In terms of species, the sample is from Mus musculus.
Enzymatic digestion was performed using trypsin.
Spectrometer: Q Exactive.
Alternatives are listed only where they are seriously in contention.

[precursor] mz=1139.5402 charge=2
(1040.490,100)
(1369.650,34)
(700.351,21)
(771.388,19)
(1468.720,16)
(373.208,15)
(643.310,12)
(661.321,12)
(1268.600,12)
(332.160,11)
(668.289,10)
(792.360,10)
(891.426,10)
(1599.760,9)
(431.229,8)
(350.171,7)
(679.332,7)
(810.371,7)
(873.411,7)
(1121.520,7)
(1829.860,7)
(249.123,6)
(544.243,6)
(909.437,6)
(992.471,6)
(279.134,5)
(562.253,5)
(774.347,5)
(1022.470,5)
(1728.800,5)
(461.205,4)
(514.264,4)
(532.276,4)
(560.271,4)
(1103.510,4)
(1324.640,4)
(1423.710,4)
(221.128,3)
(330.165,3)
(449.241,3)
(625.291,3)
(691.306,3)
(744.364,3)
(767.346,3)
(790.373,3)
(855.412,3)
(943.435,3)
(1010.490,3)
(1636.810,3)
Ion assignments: 221.13 a2, 249.12 b2, 330.17 VTE internal, 332.16 b3-H2O, 350.17 b3, 373.21 y3, 431.23 b4-H2O, 449.24 b4, 461.21 VTEM internal, 532.28 b5-H2O, 661.32 b6-H2O, 679.33 b6, 700.35 y6, 771.39 y7, 792.36 b7-H2O, 810.37 b7, 891.43 b8-H2O, 909.44 b8, 943.44 y9, 992.47 b9-H2O, 1010.49 b9, 1022.47 y10-H2O, 1040.49 y10, 1121.52 b10-H2O, 1268.60 y12, 1369.65 y13, 1468.72 y14, 1599.76 y15, 1728.80 y16, 1829.86 y17
Proposed peptide: TFTVTEMVTEVPGDAPTEPEK (prob. 99%)
Formula: C99H156N22O37S | Error: -2.8 ppm | Intensity explained: 80% | Bond coverage: 13 of 20 | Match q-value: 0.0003 | Protein: Immunoglobulin G-binding protein G (spg, P06654) | Taxon: Streptococcus sp. | Neutral mass: 2277.066 Da | Residues whose order the peaks leave open: T1-F2, E10-V11, G13-D14, P16-E18, P19-K21